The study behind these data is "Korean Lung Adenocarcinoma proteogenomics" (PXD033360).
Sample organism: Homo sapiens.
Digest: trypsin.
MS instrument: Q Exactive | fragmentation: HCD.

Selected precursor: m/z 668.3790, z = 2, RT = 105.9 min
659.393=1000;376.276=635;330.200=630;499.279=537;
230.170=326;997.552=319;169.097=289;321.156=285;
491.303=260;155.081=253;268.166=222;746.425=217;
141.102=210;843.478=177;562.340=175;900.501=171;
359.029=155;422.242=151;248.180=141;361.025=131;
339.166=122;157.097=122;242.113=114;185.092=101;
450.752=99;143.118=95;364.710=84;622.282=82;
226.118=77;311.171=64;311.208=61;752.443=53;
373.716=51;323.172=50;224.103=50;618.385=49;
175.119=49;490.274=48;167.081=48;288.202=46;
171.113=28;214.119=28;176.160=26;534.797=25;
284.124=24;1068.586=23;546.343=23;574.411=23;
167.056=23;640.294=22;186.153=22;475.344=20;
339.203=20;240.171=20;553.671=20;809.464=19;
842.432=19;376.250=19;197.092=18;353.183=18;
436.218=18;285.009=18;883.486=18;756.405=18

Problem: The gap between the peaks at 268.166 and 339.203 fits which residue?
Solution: The interval measures 71.037 and matches alanine (A), residue mass 71.037.

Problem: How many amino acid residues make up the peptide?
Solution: Residues: 12.

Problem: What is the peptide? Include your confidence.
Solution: GLPAPGPSPADK[TMT6plex]
Confidence: 99%

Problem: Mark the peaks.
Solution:
int. PA-CO	141.102
a2	143.118
int. PG	155.081
int. PS-CO	157.097
int. PS-H2O	167.081
int. PA	169.097
b2	171.113
int. PS	185.092
int. GPS-H2O	224.103
int. APG	226.118
whole tag	230.170
a3	240.171
int. GPS	242.113
b3	268.166
int. PAD	284.124
a4	311.208
int. PAPG	323.172
int. PGPS	339.166
b4	339.203
int. PSPA	353.183
y1	376.276
y6²⁺	422.242
int. PGPSP	436.218
y7²⁺	450.752
y8-H2O²⁺	490.274
y2	491.303
y8²⁺	499.279
y9²⁺	534.797
y3	562.340
y4	659.393
y5	746.425
b9-H2O	756.405
y6	843.478
y7	900.501
y8	997.552
y9	1068.586

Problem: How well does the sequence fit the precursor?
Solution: The calculated m/z is 668.3771, so the error is +2.8 ppm.

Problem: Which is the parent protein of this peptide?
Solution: Actin nucleation-promoting factor WAS (WAS, P42768), residues 214 to 225.

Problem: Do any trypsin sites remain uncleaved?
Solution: No, none.